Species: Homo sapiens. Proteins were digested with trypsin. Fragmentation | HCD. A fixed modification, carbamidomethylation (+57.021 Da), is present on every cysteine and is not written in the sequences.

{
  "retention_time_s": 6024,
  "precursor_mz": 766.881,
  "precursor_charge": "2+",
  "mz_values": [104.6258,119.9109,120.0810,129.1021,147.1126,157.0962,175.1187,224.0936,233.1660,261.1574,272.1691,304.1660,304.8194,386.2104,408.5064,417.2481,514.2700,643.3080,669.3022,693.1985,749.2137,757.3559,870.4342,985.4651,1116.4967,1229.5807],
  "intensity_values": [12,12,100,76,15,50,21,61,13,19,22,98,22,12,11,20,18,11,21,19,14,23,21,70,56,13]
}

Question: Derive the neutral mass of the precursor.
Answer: 1531.747 Da, where the mass equals 2 times (m/z − 1.00728).

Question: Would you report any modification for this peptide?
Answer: Yes, the peptide carries carbamylation on the N-terminus.

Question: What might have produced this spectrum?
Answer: (+43.01)-IFLMDLNEQNPR [99%]

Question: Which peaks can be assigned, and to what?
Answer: y1 = 175.1187; y2 = 272.1691; y3 = 386.2104; y4 = 514.2700; y5 = 643.3080; y6 = 757.3559; y7 = 870.4342; y8 = 985.4651; y9 = 1116.4967; y10 = 1229.5807; b1 = 157.0962; b2 = 304.1660; b3 = 417.2481; a1 = 129.1021; int FL = 261.1574; imm. F = 120.0810

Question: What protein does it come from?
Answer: Serum paraoxonase/lactonase 3 (PON3, Q15166), residues 85 to 96.

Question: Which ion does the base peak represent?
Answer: That's imm. F at m/z 120.0810, in other words the immonium ion of phenylalanine.

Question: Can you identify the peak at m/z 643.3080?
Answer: mz=643.3080; ion=y5; description=the last 5 residues (EQNPR), charge 1+